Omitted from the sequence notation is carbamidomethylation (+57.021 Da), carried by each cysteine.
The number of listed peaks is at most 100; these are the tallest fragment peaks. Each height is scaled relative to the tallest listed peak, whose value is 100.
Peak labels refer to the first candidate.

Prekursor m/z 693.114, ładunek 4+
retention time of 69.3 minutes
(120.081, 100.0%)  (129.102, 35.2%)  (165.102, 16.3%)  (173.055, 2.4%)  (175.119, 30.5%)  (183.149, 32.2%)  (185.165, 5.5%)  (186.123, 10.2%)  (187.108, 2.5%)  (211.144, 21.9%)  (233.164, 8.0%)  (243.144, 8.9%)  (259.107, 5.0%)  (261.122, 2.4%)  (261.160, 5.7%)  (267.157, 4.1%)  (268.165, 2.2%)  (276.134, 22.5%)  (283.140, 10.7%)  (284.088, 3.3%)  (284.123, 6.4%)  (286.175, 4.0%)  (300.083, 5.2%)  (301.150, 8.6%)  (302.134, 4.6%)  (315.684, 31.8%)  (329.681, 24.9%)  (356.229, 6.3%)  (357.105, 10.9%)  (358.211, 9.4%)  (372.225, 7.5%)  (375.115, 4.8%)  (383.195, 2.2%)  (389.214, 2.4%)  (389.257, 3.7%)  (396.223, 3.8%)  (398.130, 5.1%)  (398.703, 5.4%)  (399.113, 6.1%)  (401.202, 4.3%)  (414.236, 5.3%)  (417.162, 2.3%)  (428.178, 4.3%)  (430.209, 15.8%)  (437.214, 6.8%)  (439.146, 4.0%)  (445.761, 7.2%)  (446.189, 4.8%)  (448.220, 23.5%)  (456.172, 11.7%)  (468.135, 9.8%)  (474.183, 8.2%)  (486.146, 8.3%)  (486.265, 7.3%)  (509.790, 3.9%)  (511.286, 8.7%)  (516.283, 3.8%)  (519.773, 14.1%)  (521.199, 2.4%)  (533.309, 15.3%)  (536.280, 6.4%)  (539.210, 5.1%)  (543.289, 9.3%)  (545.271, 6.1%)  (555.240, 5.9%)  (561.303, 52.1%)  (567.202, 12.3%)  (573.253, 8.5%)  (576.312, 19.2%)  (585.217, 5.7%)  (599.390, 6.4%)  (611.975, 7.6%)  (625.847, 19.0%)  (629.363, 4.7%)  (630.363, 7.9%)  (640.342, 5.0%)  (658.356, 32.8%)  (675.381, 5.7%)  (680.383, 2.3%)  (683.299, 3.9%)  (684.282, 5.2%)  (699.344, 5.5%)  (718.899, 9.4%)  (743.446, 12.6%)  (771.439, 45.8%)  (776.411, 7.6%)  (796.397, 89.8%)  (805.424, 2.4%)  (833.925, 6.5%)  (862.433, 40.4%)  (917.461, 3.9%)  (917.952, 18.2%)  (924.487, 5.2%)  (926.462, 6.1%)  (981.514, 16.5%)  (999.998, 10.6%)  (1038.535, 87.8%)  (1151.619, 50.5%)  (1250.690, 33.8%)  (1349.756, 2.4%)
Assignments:
* 175.119 = y1 +R
* 437.214 = y3 +FD
* 536.280 = y4 +V
* 699.344 = y5 +Y
* 796.397 = y6 +P
* 398.703 = y6^2
* 924.487 = y7 +K
* 981.514 = y8 +G
* 1038.535 = y9 +G
* 519.773 = y9^2
* 1151.619 = y10 +I
* 576.312 = y10^2
* 1250.690 = y11 +V
* 625.847 = y11^2
* 1349.756 = y12 +V
* 675.381 = y12^2
* 718.899 = y13^2 +S
* 776.411 = y14^2 +D
* 833.925 = y15^2 +D
* 862.433 = y16^2 +G
* 926.462 = y17^2 +Q
* 999.998 = y18^2 +F
* 173.055 = b2 +GD
* 301.150 = b3 +K
* 448.220 = b4 +F
* 561.303 = b5 +I
* 658.356 = b6 +P
* 329.681 = b6^2
* 771.439 = b7 +I
* 917.461 = y17-H2O^2
* 917.952 = y17-NH3^2
* 283.140 = b3-H2O
* 284.123 = b3-NH3
* 430.209 = b4-H2O
* 543.289 = b5-H2O
* 640.342 = b6-H2O
* 533.309 = a5
* 630.363 = a6
* 743.446 = a7
* 183.149 = IP-CO internal
* 186.123 = GK internal
* 187.108 = SV internal
* 211.144 = IP internal
* 233.164 = FI-CO internal
* 243.144 = GGK internal
* 261.122 = PY internal
* 261.160 = FI internal
* 268.165 = SVV-H2O internal
* 276.134 = FQ internal
* 286.175 = SVV internal
* 302.134 = DSV internal
* 356.229 = IGGK internal
* 358.211 = FIP internal
* 375.115 = GDDS internal
* 389.257 = KFI internal
* 401.202 = DSVV internal
* 417.162 = DDSV internal
* 120.081 = F immonium
Match: GDKFIPIFQGDDSVVIGGKPYVFDR
Match probability: 99%
Competing matches: none in contention
Mods: none | Formula: C129H193N31O37 | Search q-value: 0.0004 | Species: Homo sapiens | Measured neutral mass: 2768.427 Da | Order not shown by the fragments: G1-D2, F23-D24

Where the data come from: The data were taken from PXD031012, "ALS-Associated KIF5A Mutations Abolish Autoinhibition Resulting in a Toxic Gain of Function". The biological source of the sample is Homo sapiens. The digesting enzyme was trypsin.